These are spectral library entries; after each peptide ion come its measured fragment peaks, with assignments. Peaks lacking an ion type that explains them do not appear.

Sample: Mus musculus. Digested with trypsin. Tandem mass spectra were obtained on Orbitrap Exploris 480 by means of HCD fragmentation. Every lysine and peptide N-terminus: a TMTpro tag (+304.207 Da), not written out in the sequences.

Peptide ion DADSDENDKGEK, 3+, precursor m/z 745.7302
305.22	100	cleaved tag
420.25	81	b1
451.32	84	y1
535.35	73	y4++
606.31	90	b3
637.39	63	y3
693.35	31	b4
808.37	81	b5
815.44	53	y9++
937.42	51	b6
1166.48	63	b8
Est. probability: 0.99